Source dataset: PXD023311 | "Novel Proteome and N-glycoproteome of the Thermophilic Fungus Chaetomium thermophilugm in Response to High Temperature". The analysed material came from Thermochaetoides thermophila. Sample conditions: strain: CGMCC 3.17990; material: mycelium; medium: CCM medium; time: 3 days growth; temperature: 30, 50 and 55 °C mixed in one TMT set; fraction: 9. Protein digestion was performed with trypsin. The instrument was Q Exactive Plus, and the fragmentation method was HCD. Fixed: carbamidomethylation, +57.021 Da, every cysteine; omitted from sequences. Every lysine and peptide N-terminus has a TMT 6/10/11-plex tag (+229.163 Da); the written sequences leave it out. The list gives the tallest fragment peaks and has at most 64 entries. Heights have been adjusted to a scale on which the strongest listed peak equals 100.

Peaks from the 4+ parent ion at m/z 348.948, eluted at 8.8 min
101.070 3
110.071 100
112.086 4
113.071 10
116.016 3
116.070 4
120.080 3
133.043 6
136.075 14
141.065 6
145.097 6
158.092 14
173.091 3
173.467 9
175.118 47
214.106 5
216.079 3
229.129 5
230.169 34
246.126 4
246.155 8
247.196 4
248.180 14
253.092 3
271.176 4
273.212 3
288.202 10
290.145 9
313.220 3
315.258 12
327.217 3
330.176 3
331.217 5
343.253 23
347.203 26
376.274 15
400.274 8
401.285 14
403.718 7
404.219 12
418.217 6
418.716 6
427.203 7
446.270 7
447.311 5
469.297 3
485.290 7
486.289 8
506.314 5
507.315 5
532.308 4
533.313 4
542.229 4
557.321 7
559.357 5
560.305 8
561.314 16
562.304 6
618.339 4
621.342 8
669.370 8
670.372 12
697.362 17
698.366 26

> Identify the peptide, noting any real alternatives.
LGCHHLVTAR, 0.99

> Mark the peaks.
mz,ion
110.07,H immonium
112.09,R-NH3 immonium
133.04,C(cam) immonium
145.10,internal-TA-CO
158.09,y1-NH3
173.09,internal-TA
175.12,y1
229.13,y2-NH3
230.17,tag ion
246.16,y2
271.18,y5-H2O++
315.26,a1
330.18,y3-NH3
343.25,b1
347.20,y3
400.27,b2
446.27,y4
532.31,a3
559.36,y5
560.31,b3
669.37,a4
697.36,b4

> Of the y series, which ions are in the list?
y1, y2, y3, y4 and y5.

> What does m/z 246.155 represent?
That's y2 at m/z 246.155, in other words the last 2 residues (AR), charge 1+.

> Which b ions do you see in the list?
b1, b2, b3 and b4.

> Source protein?
Putative antiviral protein (CTHT_0001720, G0RZ51, Chaetomium thermophilum), residues 60 to 69.